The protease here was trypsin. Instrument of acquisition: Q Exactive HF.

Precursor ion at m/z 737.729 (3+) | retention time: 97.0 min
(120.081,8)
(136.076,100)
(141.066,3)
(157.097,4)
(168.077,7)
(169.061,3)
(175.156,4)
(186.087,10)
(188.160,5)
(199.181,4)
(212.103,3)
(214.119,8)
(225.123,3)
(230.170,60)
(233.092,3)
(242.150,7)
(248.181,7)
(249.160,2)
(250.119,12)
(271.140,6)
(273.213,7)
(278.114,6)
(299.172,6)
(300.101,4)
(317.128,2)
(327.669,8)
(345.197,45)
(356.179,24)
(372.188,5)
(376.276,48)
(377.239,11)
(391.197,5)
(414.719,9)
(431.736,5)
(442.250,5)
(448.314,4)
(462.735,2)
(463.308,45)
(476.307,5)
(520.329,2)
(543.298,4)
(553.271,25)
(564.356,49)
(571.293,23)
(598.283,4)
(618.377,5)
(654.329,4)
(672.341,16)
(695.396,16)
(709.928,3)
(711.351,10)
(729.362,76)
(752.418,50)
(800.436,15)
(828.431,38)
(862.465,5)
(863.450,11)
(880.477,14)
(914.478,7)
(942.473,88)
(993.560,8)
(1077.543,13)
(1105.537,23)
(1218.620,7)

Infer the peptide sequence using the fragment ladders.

The precursor ion (m/z 737.729, charge 3+) has a neutral mass of 2210.165 Da.

Stepping through the y ions from the C-terminus, beginning from water plus a proton (19.018):
y1 376.276: +357.258 = K(+229.16)
y2 463.308: +87.032 = S
y3 564.356: +101.048 = T
y4 695.396: +131.040 = M
y5 752.418: +57.022 = G
y6 880.477: +128.059 = Q
y7 993.560: +113.083 = L/I
MH+ exceeds the last y ion by 1217.61, corresponding to residues left unassigned

Reading the b ions from the N-terminus, with a proton (1.007) as the start:
b1 345.197: +344.190 = D with the terminal +229.16
b2 442.250: +97.053 = P
b3 571.293: +129.043 = E
b4 672.341: +101.048 = T
b5 729.362: +57.021 = G
b6 828.431: +99.069 = V
b7 942.473: +114.042 = N
b8 1105.537: +163.064 = Y
b9 1218.620: +113.083 = L/I

The matching sequence is (tmt)-DPETGVNYLIQGMTSK(tmt), which has a calculated mass of 2210.166 Da. The mass differences alone cannot distinguish L from I.

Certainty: 0.99
Assignments: 136.076: Imm-Y; 157.097: int. GV; 186.087: int. QG; 214.119: int. VN; 230.170: tag ion; 242.150: int. IQ; 250.119: int. NY-CO; 271.140: int. GVN; 278.114: int. NY; 299.172: int. IQG; 317.128: int. QGM; 345.197: b1; 372.188: int. TGVN; 376.276: y1; 391.197: int. NYL; 431.736: y6-H2O++; 442.250: b2; 463.308: y2; 543.298: a3; 564.356: y3; 571.293: b3; 598.283: int. PETGVN; 654.329: b4-H2O; 672.341: b4; 695.396: y4; 711.351: b5-H2O; 729.362: b5; 752.418: y5; 800.436: a6; 828.431: b6; 862.465: y6-H2O; 863.450: y6-NH3; 880.477: y6; 914.478: a7; 942.473: b7; 993.560: y7; 1077.543: a8; 1105.537: b8; 1218.620: b9